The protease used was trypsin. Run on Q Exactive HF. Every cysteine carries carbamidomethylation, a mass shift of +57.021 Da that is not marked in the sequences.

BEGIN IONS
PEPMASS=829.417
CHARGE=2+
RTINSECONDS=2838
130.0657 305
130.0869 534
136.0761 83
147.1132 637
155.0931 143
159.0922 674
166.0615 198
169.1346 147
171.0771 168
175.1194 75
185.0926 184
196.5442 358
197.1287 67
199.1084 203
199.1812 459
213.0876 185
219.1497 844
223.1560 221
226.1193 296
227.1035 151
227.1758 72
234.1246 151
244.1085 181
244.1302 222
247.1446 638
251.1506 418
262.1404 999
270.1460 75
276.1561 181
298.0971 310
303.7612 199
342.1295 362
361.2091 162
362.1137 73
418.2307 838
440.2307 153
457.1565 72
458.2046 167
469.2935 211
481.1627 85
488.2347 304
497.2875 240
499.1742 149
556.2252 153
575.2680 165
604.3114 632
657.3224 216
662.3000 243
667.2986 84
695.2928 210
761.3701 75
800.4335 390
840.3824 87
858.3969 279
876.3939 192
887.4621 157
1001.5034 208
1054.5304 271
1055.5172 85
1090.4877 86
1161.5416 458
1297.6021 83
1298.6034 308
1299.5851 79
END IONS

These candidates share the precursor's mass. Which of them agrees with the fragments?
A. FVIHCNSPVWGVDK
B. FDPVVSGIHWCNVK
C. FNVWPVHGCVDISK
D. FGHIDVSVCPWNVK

The answer is A. Number of matched b and y ions: 16 for A, 2 for B, 1 for C and 2 for D.

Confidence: 0.99
Fragment annotation: 262.1404 -> y(2) | 219.1497 -> a(2) | 418.2307 -> y(4) | 159.0922 -> imm W | 247.1446 -> b(2) | 147.1132 -> y(1) | 604.3114 -> y(5) | 130.0869 -> y(1)-NH3 | 1161.5416 -> y(10) | 251.1506 -> IH internal | 800.4335 -> y(7) | 298.0971 -> HC internal | 1298.6034 -> y(11) | 858.3969 -> b(7) | 1054.5304 -> b(9) | 497.2875 -> b(4) | 244.1302 -> y(2)-H2O | 223.1560 -> IH-CO internal | 657.3224 -> b(5) | 469.2935 -> a(4) | 1001.5034 -> y(9) | 185.0926 -> SP internal | 244.1085 -> WG internal | 458.2046 -> WGVD internal | 361.2091 -> y(3) | 887.4621 -> y(8) | 440.2307 -> PVWG internal | 499.1742 -> HCNS internal | 169.1346 -> PV-CO internal | 840.3824 -> b(7)-H2O | 1297.6021 -> b(11) | 362.1137 -> CNS internal | 197.1287 -> PV internal